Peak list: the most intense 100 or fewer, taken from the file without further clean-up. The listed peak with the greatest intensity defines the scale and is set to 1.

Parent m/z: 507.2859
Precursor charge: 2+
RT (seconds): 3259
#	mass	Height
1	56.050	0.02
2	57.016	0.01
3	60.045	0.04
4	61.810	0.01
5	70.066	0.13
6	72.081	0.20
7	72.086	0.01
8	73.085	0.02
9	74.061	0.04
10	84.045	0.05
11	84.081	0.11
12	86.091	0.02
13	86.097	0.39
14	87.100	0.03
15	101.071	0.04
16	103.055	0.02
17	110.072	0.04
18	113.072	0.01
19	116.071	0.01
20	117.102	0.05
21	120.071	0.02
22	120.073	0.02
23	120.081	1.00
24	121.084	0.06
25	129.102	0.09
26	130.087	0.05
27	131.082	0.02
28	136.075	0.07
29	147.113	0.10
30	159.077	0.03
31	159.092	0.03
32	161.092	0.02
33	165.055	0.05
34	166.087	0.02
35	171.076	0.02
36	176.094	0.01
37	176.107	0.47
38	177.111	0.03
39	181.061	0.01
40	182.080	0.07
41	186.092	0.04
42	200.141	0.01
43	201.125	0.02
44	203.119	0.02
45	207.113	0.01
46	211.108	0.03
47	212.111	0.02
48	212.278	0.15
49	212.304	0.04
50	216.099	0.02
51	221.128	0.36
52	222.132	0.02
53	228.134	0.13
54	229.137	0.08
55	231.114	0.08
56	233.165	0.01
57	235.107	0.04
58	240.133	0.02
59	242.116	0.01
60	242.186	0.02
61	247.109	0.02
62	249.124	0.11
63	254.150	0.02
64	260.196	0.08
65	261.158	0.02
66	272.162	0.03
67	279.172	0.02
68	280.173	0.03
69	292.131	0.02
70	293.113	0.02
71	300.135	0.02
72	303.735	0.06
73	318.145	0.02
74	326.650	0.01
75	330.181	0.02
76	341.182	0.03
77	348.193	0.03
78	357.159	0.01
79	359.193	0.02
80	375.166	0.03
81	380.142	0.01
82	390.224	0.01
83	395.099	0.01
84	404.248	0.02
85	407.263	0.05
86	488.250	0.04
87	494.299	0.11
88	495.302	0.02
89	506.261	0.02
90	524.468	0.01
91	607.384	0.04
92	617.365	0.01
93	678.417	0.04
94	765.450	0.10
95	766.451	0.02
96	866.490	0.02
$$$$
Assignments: y1 +K = 147.113, y2 +L = 260.196, y3 +F = 407.263, y4 +S = 494.299, y5 +I = 607.384, y6 +A = 678.417, y7 +S = 765.450, y8 +T = 866.490, b2 +FT = 249.124, y1-H2O = 129.102, y1-NH3 = 130.087, y2-H2O = 242.186, b2-H2O = 231.114, b3-H2O = 318.145, a2 = 221.128, internal SA-CO = 131.082, internal SA = 159.077, internal IS = 201.125, internal SF-CO = 207.113, internal FL-CO = 233.165, internal SF = 235.107, internal SAI-H2O = 254.150, internal FL = 261.158, internal SAI = 272.162, internal ISF-H2O = 330.181, internal ISF = 348.193, internal SAIS = 359.193, imm. S = 60.045, imm. T = 74.061, imm. K-NH3 = 84.081, imm. L/I = 86.097, imm. F = 120.081, imm. L/I isotope = 87.100, imm. F isotope = 121.084, a2 isotope = 222.132, y4 isotope = 495.302, y7 isotope = 766.451
Peptide call: FTSAISFLK
Probability: 99%
Modified residues: none
Explained intensity: 57%
Bond coverage: 8 of 8
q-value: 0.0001
Neutral mass: 1012.557 Da

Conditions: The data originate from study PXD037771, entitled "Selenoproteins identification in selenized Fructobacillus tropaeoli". The sample derives from Fructobacillus tropaeoli. Sample conditions: strain: CRL 2034; material: cell-free extract; medium: MRSf; time: 24 h growth; extract: size-exclusion chromatography selenium peak fraction, trypsin digest. Protease used: trypsin. Instrument and fragmentation method: Q Exactive HF, HCD.